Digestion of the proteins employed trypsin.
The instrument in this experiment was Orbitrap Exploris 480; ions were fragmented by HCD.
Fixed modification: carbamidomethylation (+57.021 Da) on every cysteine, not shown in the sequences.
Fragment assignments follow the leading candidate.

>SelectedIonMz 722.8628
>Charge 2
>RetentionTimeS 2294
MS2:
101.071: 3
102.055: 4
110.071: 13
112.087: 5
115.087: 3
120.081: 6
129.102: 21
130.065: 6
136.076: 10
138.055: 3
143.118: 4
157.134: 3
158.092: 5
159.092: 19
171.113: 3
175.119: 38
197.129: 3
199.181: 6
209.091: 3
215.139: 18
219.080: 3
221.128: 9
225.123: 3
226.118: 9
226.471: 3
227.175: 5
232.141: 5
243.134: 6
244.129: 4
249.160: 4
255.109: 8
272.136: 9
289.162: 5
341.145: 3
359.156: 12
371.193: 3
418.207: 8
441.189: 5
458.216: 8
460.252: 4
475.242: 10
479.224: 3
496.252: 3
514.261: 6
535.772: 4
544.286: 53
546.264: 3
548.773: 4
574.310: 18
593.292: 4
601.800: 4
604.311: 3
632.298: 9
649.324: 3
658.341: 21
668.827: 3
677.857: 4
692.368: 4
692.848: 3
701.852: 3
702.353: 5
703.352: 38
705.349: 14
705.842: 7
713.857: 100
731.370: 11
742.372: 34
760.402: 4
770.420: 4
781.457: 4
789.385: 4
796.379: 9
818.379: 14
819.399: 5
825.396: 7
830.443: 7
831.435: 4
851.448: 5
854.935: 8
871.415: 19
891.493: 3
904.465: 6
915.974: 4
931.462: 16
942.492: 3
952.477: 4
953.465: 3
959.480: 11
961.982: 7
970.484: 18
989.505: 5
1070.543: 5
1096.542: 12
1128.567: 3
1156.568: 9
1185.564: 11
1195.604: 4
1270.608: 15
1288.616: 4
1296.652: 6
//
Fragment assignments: 175.119: y1+ +R, 289.162: y2+ +N, 475.242: y3+ +W, 574.310: y4+ +V, 703.352: y5+ +E, 818.379: y6+ +D, 931.462: y7+ +L, 544.286: y8++ +R, 601.800: y9++ +D, 658.341: y10++ +I, 243.134: b2+ +EI, 514.261: b4+ +DR, 742.372: b6+ +LD, 871.415: b7+ +E, 970.484: b8+ +V, 1156.568: b9+ +W, 1270.608: b10+ +N, 158.092: y1-NH3+, 272.136: y2-NH3+, 458.216: y3-NH3+, 1070.543: y8-NH3+, 535.772: y8-NH3++, 1185.564: y9-NH3+, 593.292: y9-NH3++, 225.123: b2-H2O+, 496.252: b4-H2O+, 952.477: b8-H2O+, 953.465: b8-NH3+, 102.055: a1+, 215.139: a2+, 942.492: a8+, 1128.567: a9+, 713.857: p-H2O++, 112.087: imm(R-NH3), 159.092: imm(W)
Suggested sequence: EIDRLDEVWNR, probability 0.99
Modified residues: none
Calculated monoisotopic mass: 1443.7106 Da
Bond coverage: 10 of 10
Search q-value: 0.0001
Protein's organism: Streptomyces albidoflavus
Precursor neutral mass: 1443.711 Da